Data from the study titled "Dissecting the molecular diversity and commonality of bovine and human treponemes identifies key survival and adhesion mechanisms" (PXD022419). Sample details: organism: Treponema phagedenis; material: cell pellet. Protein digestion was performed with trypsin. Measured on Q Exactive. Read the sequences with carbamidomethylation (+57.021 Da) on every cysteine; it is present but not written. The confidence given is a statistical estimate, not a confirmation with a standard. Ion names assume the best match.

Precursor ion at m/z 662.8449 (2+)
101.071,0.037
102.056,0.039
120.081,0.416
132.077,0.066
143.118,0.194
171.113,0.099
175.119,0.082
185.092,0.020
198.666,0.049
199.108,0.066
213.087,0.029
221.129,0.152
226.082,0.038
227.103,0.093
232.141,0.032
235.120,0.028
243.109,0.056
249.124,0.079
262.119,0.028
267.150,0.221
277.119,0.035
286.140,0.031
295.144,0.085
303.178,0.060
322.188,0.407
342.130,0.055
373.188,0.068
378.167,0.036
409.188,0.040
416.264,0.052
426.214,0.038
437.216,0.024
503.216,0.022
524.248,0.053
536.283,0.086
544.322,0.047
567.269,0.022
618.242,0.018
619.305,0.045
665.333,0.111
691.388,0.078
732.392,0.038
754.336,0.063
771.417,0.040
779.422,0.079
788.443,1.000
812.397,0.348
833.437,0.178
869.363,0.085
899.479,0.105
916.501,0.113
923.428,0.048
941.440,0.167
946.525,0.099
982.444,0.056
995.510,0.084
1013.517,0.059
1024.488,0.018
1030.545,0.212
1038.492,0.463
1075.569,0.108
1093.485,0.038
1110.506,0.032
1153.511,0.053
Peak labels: y1 +R (175.12), y2 +G (232.14), y3 +A (303.18), y4 +I (416.26), y5 +Q (544.32), y6 +F (691.39), y7 +P (788.44), y8 +Q (916.50), y9 +N (1030.55), b2 +FF (295.14), b3 +N (409.19), y7-NH3 (771.42), y8-NH3 (899.48), y9-NH3 (1013.52), a2 (267.15), internal QPF (373.19), imm. Q (101.07), imm. F (120.08)
Candidates:
* FFNQPFQIAGR (prob. 0.99)
Chemical formula: C63H89N17O15; Precursor mass error: +2.1 ppm; Matched intensity: 41%; Precursor neutral mass: 1323.675 Da; Order not shown by the fragments: none
Probably co-isolated: HPGQFVLVQLDTEYGER, 3+, precursor 663.33. Ions: b2 (235.12), y4 (524.25), b5 (567.27), y6 (754.34), b7 (779.42), y7 (869.36), y8 (982.44), y9 (1110.51)